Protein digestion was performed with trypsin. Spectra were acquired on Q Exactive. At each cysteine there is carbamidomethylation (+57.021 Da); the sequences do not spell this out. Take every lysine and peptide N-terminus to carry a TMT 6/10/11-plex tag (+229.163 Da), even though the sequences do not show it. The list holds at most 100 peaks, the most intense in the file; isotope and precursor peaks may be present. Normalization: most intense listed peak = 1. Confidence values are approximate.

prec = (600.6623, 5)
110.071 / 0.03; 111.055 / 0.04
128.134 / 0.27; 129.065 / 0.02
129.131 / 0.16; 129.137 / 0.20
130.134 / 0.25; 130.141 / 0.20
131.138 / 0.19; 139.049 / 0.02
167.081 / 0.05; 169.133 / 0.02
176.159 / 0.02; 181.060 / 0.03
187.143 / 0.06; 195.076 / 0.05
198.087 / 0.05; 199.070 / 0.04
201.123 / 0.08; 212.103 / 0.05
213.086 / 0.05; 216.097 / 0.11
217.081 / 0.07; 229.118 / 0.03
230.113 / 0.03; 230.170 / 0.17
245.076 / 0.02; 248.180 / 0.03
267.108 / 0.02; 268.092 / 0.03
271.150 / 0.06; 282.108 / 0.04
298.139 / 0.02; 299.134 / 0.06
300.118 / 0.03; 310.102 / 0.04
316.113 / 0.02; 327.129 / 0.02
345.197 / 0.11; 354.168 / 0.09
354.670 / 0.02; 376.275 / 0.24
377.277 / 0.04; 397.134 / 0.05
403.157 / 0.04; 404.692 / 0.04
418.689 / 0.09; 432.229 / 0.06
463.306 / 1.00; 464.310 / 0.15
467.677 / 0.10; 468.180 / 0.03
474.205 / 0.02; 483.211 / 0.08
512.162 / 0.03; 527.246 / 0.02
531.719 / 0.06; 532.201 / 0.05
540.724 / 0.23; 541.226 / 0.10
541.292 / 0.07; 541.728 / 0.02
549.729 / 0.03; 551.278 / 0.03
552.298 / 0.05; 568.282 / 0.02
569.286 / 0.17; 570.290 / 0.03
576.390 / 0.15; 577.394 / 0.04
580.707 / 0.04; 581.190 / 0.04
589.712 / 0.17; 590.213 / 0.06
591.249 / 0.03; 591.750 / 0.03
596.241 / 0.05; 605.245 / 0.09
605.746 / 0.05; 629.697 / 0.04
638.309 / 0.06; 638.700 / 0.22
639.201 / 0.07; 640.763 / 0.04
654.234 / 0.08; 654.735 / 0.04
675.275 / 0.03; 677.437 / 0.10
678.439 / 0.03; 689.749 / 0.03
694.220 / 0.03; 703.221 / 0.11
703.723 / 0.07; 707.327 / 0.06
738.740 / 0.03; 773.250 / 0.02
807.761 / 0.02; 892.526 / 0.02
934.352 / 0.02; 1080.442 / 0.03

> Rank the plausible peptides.
DSHS(ph)S(ph)EEDEASSQTDLSQTISK
Reliability: 0.99
Could also be: -

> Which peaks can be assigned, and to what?
Imm-H (110.071) | tag reporter (128.134) | tag reporter (129.131) | tag reporter (129.137) | tag reporter (130.134) | tag reporter (130.141) | tag reporter (131.138) | internal SQ-H2O (198.087) | internal TD-H2O (199.070) | internal LS (201.123) | internal QT-H2O (212.103) | internal SQ (216.097) | internal TD (217.081) | internal DL (229.118) | internal QT (230.113) | tag ion (230.170) | internal ED (245.076) | internal DEA (316.113) | b(1) (345.197) | y(1) (376.275) | y(1) isotope (377.277) | b(5)-H3PO4++ (403.157) | b(2) (432.229) | y(2) (463.306) | y(2) isotope (464.310) | b(6)-H3PO4++ (467.677) | b(6)-H3PO4++ isotope (468.180) | b(7)-H3PO4++ (532.201) | a(3) (541.292) | b(3)-H2O (551.278) | b(3) (569.286) | b(3) isotope (570.290) | y(3) (576.390) | y(3) isotope (577.394) | b(7)++ (581.190) | b(8)-H3PO4++ (589.712) | b(8)-H3PO4++ isotope (590.213) | b(8)-H2O++ (629.697) | b(4)-H3PO4 (638.309) | b(8)++ (638.700) | b(8)++ isotope (639.201) | b(9)-H3PO4++ (654.234) | b(9)-H3PO4++ isotope (654.735) | y(4) (677.437) | y(4) isotope (678.439) | b(10)-H3PO4++ (689.749) | b(9)-H2O++ (694.220) | b(9)++ (703.221) | b(9)++ isotope (703.723) | b(10)++ (738.740) | b(11)-H2O++ (773.250) | y(6) (892.526) | b(6)-H3PO4 (934.352)